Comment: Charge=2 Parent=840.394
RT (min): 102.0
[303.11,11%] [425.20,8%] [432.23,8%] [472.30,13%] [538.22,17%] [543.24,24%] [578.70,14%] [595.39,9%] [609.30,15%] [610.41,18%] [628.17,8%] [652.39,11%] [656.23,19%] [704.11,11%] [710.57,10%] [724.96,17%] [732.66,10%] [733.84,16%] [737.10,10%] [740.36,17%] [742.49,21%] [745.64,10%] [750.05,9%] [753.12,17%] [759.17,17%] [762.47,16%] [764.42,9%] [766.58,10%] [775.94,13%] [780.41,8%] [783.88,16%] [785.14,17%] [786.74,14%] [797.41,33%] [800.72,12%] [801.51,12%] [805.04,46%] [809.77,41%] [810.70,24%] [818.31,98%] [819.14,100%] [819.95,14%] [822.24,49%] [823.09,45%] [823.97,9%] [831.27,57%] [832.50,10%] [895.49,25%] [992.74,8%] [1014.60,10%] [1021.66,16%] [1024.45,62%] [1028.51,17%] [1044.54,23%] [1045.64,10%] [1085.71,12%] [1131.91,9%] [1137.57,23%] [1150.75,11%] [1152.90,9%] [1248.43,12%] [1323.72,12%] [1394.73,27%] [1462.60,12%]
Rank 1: (cam)-DIADAIEDQGYDVAK
Est. probability: 0.75
Competing matches: nothing close
Peak annotations:
[303.11,11%] [unassigned] [425.20,8%] [unassigned] [432.23,8%] [y(4)] [472.30,13%] [b(4)] [538.22,17%] [unassigned] [543.24,24%] [b(5)] [578.70,14%] [unassigned] [595.39,9%] [y(5)] [609.30,15%] [unassigned] [610.41,18%] [unassigned] [628.17,8%] [unassigned] [652.39,11%] [y(6)] [656.23,19%] [b(6)] [704.11,11%] [unassigned] [710.57,10%] [unassigned] [724.96,17%] [unassigned] [732.66,10%] [unassigned] [733.84,16%] [unassigned] [737.10,10%] [unassigned] [740.36,17%] [unassigned] [742.49,21%] [unassigned] [745.64,10%] [unassigned] [750.05,9%] [unassigned] [753.12,17%] [unassigned] [759.17,17%] [unassigned] [762.47,16%] [y(7)-H2O] [764.42,9%] [unassigned] [766.58,10%] [unassigned] [775.94,13%] [unassigned] [780.41,8%] [y(7)] [783.88,16%] [unassigned] [785.14,17%] [unassigned] [786.74,14%] [unassigned] [797.41,33%] [unassigned] [800.72,12%] [unassigned] [801.51,12%] [unassigned] [805.04,46%] [unassigned] [809.77,41%] [unassigned] [810.70,24%] [unassigned] [818.31,98%] [unassigned] [819.14,100%] [unassigned] [819.95,14%] [unassigned] [822.24,49%] [unassigned] [823.09,45%] [unassigned] [823.97,9%] [unassigned] [831.27,57%] [p-H2O++] [832.50,10%] [unassigned] [895.49,25%] [y(8)] [992.74,8%] [unassigned] [1014.60,10%] [unassigned] [1021.66,16%] [unassigned] [1024.45,62%] [y(9)] [1028.51,17%] [b(9)] [1044.54,23%] [unassigned] [1045.64,10%] [unassigned] [1085.71,12%] [unassigned] [1131.91,9%] [unassigned] [1137.57,23%] [y(10)] [1150.75,11%] [unassigned] [1152.90,9%] [unassigned] [1248.43,12%] [b(11)] [1323.72,12%] [y(12)] [1394.73,27%] [y(13)] [1462.60,12%] [b(13)]

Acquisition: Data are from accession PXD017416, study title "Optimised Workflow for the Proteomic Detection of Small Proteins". Sample from Bacillus subtilis subsp. subtilis str. 168. The sample: strain: 168 trp+; material: cells; extract: Lys-C digest; method: LTQ Orbitrap Elite, CID. Precursors were fragmented using CID. Low-resolution MS/MS; allow 0.5 m/z on fragment masses.